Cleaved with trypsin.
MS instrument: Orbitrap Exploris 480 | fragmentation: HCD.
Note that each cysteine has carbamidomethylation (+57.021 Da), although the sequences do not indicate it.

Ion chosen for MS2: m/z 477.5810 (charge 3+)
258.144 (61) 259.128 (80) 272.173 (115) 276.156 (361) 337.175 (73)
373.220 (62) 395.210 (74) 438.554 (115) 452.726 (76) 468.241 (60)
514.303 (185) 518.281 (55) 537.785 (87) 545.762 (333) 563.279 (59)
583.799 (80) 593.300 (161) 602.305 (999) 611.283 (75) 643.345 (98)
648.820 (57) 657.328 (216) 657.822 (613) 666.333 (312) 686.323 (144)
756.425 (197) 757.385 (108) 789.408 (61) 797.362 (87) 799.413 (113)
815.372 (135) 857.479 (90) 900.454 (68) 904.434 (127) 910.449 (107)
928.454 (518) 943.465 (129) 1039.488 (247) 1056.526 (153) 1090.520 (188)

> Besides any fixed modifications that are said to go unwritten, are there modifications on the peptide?
The answer is no.

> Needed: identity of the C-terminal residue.
Glutamate, i.e. E.

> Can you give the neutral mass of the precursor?
(m/z − 1.00728) × 3 = 1429.721 Da.

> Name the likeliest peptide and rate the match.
{"VQLWDRDIEKE": "99%"}

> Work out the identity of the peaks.
m/z 276.156: y2
m/z 518.281: y4
m/z 789.408: y6
m/z 395.210: y6^2
m/z 904.434: y7
m/z 452.726: y7^2
m/z 1090.520: y8
m/z 545.762: y8^2
m/z 602.305: y9^2
m/z 666.333: y10^2
m/z 258.144: y2-H2O
m/z 259.128: y2-NH3
m/z 593.300: y9-H2O^2
m/z 657.328: y10-H2O^2
m/z 657.822: y10-NH3^2